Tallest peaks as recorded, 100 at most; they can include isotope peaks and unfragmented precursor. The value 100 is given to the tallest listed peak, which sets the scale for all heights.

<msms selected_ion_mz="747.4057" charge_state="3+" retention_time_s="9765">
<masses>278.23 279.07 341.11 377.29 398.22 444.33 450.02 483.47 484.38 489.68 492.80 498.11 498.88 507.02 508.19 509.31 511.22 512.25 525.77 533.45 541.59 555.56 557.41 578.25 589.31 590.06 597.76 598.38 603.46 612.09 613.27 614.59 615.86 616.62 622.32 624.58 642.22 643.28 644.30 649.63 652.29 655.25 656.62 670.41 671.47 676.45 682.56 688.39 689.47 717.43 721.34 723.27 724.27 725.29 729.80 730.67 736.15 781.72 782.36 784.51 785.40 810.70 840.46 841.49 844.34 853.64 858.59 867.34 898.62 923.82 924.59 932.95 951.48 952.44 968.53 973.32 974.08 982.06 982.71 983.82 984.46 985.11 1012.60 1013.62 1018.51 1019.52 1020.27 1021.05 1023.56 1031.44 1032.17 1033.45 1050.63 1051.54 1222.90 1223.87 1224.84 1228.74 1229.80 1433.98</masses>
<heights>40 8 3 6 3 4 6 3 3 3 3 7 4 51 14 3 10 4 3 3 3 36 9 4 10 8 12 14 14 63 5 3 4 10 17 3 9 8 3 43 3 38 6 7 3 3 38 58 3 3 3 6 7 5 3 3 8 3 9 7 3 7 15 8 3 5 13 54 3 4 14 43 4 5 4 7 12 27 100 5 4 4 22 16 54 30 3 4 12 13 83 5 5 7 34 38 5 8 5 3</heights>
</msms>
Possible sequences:
1. [TMT6plex]-TLLLNNNPIPNEGIMVVC[Carbamidomethyl] - 0.90
Modifications: a TMT 6/10/11-plex tag on the N-terminus and carbamidomethylation on C18
Molecular formula: C95[13C]4H167N24[15N]O29S2
Mass error: +2.0 ppm
Bond coverage: 14 of 17
Source protein: Ubiquitinconjugating enzyme subfamily protein (PAPYR_6789, A0ABQ8UK41)
Organism: Paratrimastix pyriformis
Observed mass: 2239.195 Da
Annotated peaks: 612.09 (b9^2+) | 867.34 (b14^2+) | 1018.51 (y9) | 507.02 (b7^2+) | 932.95 (b15^2+) | 278.23 (y2) | 555.56 (b8^2+) | 1222.90 (b9) | 1019.52 (y9 isotope) | 982.06 (b16^2+) | 1012.60 (b7) | 1013.62 (b7 isotope) | 1031.44 (b17^2+) | 782.36 (b12^2+) | 557.41 (b3) | 1228.74 (y11) | 670.41 (b4) | 784.51 (b5) | 377.29 (y3) | 1229.80 (y11 isotope) | 444.33 (b2) | 785.40 (b5 isotope) | 671.47 (b4 isotope) | 1433.98 (b11) | 898.62 (b6)

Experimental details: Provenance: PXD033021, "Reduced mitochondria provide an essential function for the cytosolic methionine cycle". This one is from Paratrimastix pyriformis. Proteolytic enzyme: trypsin. Fragmentation: CID; instrument: Orbitrap Fusion. Fragment tolerance: 0.5 m/z.